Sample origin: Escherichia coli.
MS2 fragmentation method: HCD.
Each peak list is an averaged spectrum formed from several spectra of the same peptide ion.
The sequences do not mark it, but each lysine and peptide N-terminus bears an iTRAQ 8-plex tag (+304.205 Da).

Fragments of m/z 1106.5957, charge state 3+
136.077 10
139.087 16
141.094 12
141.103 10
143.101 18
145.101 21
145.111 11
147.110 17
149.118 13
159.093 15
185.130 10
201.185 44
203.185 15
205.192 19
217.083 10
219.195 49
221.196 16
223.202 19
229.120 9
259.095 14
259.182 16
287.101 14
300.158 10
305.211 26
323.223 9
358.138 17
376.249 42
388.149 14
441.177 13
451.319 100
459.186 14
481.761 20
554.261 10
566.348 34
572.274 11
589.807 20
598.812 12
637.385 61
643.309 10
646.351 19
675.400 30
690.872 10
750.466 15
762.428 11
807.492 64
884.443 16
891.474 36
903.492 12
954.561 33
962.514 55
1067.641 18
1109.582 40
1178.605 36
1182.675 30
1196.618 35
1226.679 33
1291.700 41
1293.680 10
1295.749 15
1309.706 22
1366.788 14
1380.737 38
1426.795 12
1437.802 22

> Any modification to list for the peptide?
The answer is no.

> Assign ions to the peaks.
y1 +K = 451.319, y2 +D = 566.348, y3 +A = 637.385, y4 +I = 750.466, y5 +G = 807.492, y6 +F = 954.561, y7 +L = 1067.641, y8 +D = 1182.675, y9 +I = 1295.749, y10 +A = 1366.788, b1 +A = 376.249, b4 +IAD = 675.400, b5 +S = 762.428, b6 +E = 891.474, b7 +A = 962.514, b8 +F = 1109.582, b9 +S = 1196.618, b10 +I = 1309.706, b11 +A = 1380.737, y15-H2O(2+) = 903.492, b10-H2O = 1291.700, IA internal = 185.130, SE internal = 217.083, ID internal = 229.120, GGGD internal = 287.101, IAD internal = 300.158, whole tag = 305.211

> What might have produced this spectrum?
AIADSEAFSIAGGGDTLAAIDLFGIADK, almost certain, 99%

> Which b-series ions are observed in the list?
b1, b4, b5, b6, b7, b8, b9, b10 and b11.

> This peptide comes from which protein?
Phosphoglycerate kinase (pgk, P0A799), residues 328 to 355.

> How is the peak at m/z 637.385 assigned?
m/z: 637.385 | Ion: y3 | Description: the last 3 residues (ADK), charge 1+